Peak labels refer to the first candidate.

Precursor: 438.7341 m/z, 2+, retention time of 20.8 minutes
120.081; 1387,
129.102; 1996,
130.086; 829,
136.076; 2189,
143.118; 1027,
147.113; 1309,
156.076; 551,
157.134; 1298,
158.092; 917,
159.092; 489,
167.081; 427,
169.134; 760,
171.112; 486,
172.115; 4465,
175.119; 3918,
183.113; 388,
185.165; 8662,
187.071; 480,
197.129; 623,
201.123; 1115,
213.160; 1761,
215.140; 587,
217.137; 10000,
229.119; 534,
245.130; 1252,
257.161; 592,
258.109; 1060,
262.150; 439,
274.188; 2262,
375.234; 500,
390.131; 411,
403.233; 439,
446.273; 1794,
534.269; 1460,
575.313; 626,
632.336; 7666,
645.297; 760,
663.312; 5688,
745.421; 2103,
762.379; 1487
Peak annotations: 175.119 -> y(1) +R; 262.150 -> y(2) +S; 375.234 -> y(3) +L; 446.273 -> y(4) +A; 575.313 -> y(5) +E; 632.336 -> y(6) +G; 745.421 -> y(7) +L; 245.130 -> b(2) +ML; 158.092 -> y(1)-NH3; 217.137 -> a(2); 258.109 -> internal GEA
Candidate: MLGEALSR (0.99)
Molecular formula: C36H65N11O12S
Calculated mass: 875.4535 Da
Precursor error: +0.2 ppm
Backbone bonds with an ion: 7 of 7
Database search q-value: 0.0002
Organism: Gallus gallus
Neutral mass: 875.454 Da

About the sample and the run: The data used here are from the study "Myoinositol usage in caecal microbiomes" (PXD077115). This one is from Gallus gallus. Sample details: material: enrichment culture cell pellet from caecal digesta; treatment: 13C-labelled myo-inositol, 1 mM; dose: 1 mM; time: 8 hour incubation; medium: anaerobic minimal medium, 39 °C. Protease used: trypsin. MS/MS on Q Exactive HF, fragmentation by HCD.